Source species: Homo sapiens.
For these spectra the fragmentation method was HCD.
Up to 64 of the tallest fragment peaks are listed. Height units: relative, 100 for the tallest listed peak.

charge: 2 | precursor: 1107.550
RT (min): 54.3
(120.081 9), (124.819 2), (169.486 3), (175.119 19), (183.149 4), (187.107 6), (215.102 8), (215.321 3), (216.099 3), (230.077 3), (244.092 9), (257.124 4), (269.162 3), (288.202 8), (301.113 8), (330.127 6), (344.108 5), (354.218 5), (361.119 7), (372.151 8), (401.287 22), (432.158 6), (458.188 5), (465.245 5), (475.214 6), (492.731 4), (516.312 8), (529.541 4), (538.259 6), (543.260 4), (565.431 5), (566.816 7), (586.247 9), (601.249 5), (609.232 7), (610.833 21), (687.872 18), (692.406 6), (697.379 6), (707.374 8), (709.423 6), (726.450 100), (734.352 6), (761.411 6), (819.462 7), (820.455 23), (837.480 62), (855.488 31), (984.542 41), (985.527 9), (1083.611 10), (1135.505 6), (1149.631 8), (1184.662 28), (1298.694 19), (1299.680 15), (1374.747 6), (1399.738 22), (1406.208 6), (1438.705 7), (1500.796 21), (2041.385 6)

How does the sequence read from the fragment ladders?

In neutral form, the 2+ precursor at m/z 1107.550 has a mass of 2213.085 Da.

y ions: C-terminus first, starting mass water plus a proton (19.018):
y1 175.119: +156.101 = R
y2 288.202: +113.083 = L/I
y3 401.287: +113.085 = L/I
y4 516.312: +115.025 = D
y6 726.450: +210.138 = maybe L/I + P; order not shown
y7 855.488: +129.038 = E
y8 984.542: +129.054 = E
y9 1083.611: +99.069 = V
y10 1184.662: +101.051 = T
y11 1298.694: +114.032 = N
y12 1399.738: +101.044 = T
y13 1500.796: +101.058 = T
Last y ion to whole peptide (MH+): 713.30 = a stretch that the mass alone does not identify

Starting from a proton (1.007), the b series reads from the N-terminus:
b2 215.102: +214.095 = maybe D + V; order not shown
b3 330.127: +115.025 = D
b4 458.188: +128.061 = Q
b5 586.247: +128.059 = Q

Joining the ladders at b 586.247 and y 1500.796: 128.06 = Q

Combined: <gap 214.095>DQQQTTNTVEE<gap 210.138>DLLR. These steps give only the mass of each gap. L is written for L/I.

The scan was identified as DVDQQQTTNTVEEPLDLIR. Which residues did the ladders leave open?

214.095 = DV (calculated 214.095)
210.138 = PL (calculated 210.137)
Calculated mass 2213.081 Da; observed 2213.085 Da.

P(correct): 99%
Fragment ions: 175.119 y(1); 187.107 a(2); 215.102 b(2); 216.099 TN internal; 244.092 DQ internal; 257.124 QQ internal; 288.202 y(2); 330.127 b(3); 372.151 DQQ internal; 401.287 y(3); 458.188 b(4); 516.312 y(4); 586.247 b(5); 709.423 y(6)-NH3; 726.450 y(6); 837.480 y(7)-H2O; 855.488 y(7); 984.542 y(8); 1083.611 y(9); 1184.662 y(10); 1298.694 y(11); 1399.738 y(12); 1500.796 y(13)